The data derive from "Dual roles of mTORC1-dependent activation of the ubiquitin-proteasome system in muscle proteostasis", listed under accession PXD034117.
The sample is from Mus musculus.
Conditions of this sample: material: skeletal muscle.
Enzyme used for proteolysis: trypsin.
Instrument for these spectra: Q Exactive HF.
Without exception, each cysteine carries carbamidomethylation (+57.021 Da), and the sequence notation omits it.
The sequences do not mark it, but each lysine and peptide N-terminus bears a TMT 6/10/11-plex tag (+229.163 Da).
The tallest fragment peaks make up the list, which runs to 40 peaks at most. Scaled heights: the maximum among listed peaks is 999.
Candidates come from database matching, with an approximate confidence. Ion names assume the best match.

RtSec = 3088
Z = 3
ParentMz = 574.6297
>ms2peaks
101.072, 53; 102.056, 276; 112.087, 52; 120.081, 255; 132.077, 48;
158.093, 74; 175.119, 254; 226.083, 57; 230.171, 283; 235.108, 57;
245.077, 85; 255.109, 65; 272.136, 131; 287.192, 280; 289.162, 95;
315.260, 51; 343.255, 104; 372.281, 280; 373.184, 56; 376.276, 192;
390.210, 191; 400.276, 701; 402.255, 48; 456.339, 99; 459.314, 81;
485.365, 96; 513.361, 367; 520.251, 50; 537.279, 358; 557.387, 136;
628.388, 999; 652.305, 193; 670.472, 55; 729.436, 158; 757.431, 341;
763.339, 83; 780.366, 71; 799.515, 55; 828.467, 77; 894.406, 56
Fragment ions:
y1 175.119
y2 289.162
y3 390.210
y4 537.279
y5 652.305
y6 780.366
y7 894.406
b1 287.192
b2 400.276
b3 513.361
b4 628.388
b5 757.431
b6 828.467
y1-NH3 158.093
y2-NH3 272.136
y3-NH3 373.184
y4-NH3 520.251
y6-NH3 763.339
a2 372.281
a3 485.365
a5 729.436
int. DE 245.077
Imm-Q 101.072
Imm-E 102.056
Imm-R-NH3 112.087
Imm-F 120.081
intact tag 230.171
Matches:
  GLIDEANQDFTNR - 0.99
Molecular formula: C70[13C]4H117N20[15N]O26; Precursor mass error: +5.2 ppm; Share of listed intensity explained: 85%; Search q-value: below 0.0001; Taxon: Mus musculus